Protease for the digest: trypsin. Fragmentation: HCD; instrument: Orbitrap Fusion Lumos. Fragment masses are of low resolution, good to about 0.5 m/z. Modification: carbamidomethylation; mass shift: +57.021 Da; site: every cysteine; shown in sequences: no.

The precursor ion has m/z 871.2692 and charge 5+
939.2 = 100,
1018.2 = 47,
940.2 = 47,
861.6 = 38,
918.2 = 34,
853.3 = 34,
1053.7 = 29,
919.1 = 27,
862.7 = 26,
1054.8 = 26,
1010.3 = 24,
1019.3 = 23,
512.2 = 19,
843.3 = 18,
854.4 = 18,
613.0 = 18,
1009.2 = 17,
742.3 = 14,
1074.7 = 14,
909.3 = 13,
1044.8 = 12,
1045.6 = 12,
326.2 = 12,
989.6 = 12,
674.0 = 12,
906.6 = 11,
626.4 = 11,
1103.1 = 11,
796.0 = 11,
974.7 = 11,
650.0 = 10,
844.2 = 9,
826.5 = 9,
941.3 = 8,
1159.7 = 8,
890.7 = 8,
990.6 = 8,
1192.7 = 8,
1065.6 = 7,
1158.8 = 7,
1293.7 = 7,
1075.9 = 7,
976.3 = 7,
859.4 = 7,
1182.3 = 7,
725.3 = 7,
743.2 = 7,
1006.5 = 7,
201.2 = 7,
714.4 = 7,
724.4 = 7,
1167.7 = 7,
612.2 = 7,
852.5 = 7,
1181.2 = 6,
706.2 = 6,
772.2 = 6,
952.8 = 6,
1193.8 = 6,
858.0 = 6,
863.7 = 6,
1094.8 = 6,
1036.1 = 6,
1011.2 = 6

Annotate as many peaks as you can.
ion	m/z
y3 2+	201.2
y7	859.4
y8	1006.5
y9	1192.7
y10	1293.7
y15 2+	939.2
y17 2+	1018.2
y18 2+	1053.7
y19 2+	1103.1
y20 2+	1167.7
b7	843.3
b13 2+	796.0
b14 2+	861.6
b15 2+	918.2
b16 2+	974.7
b17 2+	1010.3
b18 2+	1074.7
b20 2+	1159.7
y6-NH3	714.4
y18-H2O 2+	1044.8
y20-H2O 2+	1158.8
b18-H2O 2+	1065.6
b7-NH3 or b22 3+	826.5
y8-NH3 or y16 2+	989.6
b7 isotope	844.2
y9 isotope	1193.8

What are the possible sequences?
EFKPIEVLKEYDVMLLAEVAGTPPFEITWFKDNTILR
Probability correct: 90%

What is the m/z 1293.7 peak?
The ion at m/z 1293.7 is y10, corresponding to the last 10 residues (TWFKDNTILR), charge 1+.

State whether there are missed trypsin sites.
No cut occurred after K9 and K31, so the count is 2.

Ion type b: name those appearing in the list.
b7, b13, b14, b15, b16, b17, b18 and b20.